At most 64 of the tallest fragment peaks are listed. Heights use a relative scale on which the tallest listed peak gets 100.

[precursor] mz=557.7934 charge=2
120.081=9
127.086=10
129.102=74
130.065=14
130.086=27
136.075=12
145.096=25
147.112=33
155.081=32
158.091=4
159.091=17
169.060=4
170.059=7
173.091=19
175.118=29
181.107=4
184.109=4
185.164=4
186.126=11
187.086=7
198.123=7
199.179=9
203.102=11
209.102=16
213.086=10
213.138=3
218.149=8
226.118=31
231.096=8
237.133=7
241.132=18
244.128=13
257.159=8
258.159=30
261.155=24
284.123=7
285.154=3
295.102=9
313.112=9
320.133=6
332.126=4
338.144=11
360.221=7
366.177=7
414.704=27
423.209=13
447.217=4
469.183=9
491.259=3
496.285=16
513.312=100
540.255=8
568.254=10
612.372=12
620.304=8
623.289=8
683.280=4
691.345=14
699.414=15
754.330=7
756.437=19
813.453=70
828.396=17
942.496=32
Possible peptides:
- ATEGGSVPQIR: almost certain
Monoisotopic mass: 1113.5778 Da | Mass error: -5.0 ppm | Explained intensity: 41% | Bonds covered: 6 of 10 | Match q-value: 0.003 | Protein match: Apoptosis-inducing factor 1, mitochondrial (Aifm1, Q9Z0X1) | Protein positions: 116-126 | Neutral mass: 1113.572 Da | Specificity: one end was not made by the enzyme
Fragment annotation: a2+ at 145.096 | b2-H2O+ at 155.081 | y1-NH3+ at 158.091 | b2+ at 173.091 | y1+ at 175.118 | int GSV-H2O at 226.118 | int GSV at 244.128 | b3-H2O+ at 284.123 | y4-NH3+ at 496.285 | y4+ at 513.312 | y6+ at 699.414 | y7+ at 756.437 | y8+ at 813.453 | y9+ at 942.496

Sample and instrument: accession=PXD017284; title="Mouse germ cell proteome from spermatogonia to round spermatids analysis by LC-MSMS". The sample comes from Mus musculus. Sample details: material: male germ cells; fraction: fraction 2. Peptides were produced with trypsin as the protease. Acquired on Q Exactive HF with HCD.